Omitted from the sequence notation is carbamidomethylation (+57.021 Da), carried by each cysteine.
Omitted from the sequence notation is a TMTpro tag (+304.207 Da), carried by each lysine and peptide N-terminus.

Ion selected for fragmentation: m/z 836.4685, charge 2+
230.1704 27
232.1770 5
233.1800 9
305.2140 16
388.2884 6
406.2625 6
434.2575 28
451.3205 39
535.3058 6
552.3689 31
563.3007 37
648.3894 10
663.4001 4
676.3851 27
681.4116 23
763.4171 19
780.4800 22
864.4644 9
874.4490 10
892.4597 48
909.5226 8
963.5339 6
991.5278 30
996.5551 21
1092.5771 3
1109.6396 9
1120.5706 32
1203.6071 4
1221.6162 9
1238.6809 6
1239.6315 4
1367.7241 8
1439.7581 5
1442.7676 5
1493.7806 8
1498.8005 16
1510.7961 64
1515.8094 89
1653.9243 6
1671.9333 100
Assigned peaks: 305.2140 [intact tag]; 406.2625 [a1]; 434.2575 [b1]; 451.3205 [y1]; 535.3058 [a2]; 552.3689 [y2]; 563.3007 [b2]; 648.3894 [a3]; 663.4001 [y3-H2O]; 676.3851 [b3]; 681.4116 [y3]; 763.4171 [b4]; 780.4800 [y4]; 864.4644 [a5]; 874.4490 [b5-H2O]; 892.4597 [b5]; 909.5226 [y5]; 963.5339 [a6]; 991.5278 [b6]; 996.5551 [y6]; 1092.5771 [a7]; 1109.6396 [y7]; 1120.5706 [b7]; 1203.6071 [b8-H2O]; 1221.6162 [b8]; 1238.6809 [y8]; 1671.9333 [parent]
Best hit: EELSEVETK - 0.99
PTMs: only the fixed ones
Theoretical neutral mass: 1670.9224 Da
Error: +0.0 ppm
Bond coverage: 8 of 8
Taxon: Homo sapiens
Measured neutral mass: 1670.922 Da
Residues the ladder does not order: none

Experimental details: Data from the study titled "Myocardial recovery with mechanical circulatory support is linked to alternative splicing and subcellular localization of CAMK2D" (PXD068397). Sample: Homo sapiens. Digested with trypsin. The experiment used Q Exactive HF-X as its mass spectrometer. Fragment peaks have been charge-reduced to 1+ wherever their charge could be determined.